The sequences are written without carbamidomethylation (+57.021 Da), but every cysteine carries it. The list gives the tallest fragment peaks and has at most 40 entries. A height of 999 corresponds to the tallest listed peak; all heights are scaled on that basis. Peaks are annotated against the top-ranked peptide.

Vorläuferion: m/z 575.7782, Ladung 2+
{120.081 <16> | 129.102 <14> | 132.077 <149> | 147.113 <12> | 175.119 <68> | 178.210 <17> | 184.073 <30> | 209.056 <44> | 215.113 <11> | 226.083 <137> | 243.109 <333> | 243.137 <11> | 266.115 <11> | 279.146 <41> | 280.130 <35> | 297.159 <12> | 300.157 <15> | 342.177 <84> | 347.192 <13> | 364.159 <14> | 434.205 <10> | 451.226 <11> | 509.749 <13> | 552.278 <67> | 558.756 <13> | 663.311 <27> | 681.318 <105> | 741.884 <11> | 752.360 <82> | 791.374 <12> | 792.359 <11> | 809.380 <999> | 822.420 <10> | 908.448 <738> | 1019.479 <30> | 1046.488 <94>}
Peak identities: F immonium 120.081, y_1 175.119, a_2 215.113, b_2-NH3 226.083, b_2 243.109, b_3 342.177, y_3-NH3 434.205, y_3 451.226, y_9-H2O^2 509.749, y_4 552.278, y_5-H2O 663.311, y_5 681.318, y_6 752.360, y_7-H2O 791.374, y_7-NH3 792.359, y_7 809.380, y_8 908.448, y_9-NH3 1019.479
Call: NQVGAETFER, probability 99%
PTMs: none | Chemical formula: C48H75N15O18 | Calculated monoisotopic mass: 1149.5415 Da | Precursor mass error: +0.3 ppm | Explained intensity: 83% | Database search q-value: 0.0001 | Species: Trichoplusia ni | Neutral mass: 1149.542 Da | Order taken from the database: N1-Q2, F8-E9

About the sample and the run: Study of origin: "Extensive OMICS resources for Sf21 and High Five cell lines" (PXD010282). Species in the dataset: Spodoptera frugiperda and Trichoplusia ni. Conditions of this sample: strain: High Five; material: cells; extract: tryptic peptides, high pH reversed-phase prefractionated; method: MaxQuant Andromeda peak list, HCD FTMS. The protease here was trypsin. Fragment m/z values are singly charged equivalents where a charge could be assigned, and as recorded otherwise.